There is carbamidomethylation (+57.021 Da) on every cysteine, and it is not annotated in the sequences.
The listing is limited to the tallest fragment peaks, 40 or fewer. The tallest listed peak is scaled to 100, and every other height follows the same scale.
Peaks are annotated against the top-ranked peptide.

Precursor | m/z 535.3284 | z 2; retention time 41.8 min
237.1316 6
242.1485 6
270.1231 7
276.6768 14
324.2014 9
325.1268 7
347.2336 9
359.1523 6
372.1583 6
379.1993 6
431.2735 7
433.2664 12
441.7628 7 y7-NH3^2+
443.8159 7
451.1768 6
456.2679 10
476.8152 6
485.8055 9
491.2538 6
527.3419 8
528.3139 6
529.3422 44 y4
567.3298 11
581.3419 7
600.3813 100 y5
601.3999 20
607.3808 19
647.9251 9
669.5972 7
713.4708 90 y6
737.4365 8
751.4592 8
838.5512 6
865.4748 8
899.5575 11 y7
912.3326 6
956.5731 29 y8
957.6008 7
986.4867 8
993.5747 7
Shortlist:
  LGWLAQLLR | 99%
Chemical formula: C51H84N14O11; Intensity explained: 49%; Bonds covered: 5 of 8; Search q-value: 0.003; Observed mass: 1068.642 Da; Peptide ends: one end was not made by the enzyme

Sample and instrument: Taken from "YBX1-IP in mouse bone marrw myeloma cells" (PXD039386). Source organism: Mus musculus. The sample: material: bone marrow myeloma cells; treatment: immunoprecipitation with anti-YBX1 antibody; extract: YBX1 immunoprecipitate, in-gel trypsin digest. The proteins underwent trypsin digestion. The fragmentation method was CID, and the measurements were made on Q Exactive HF.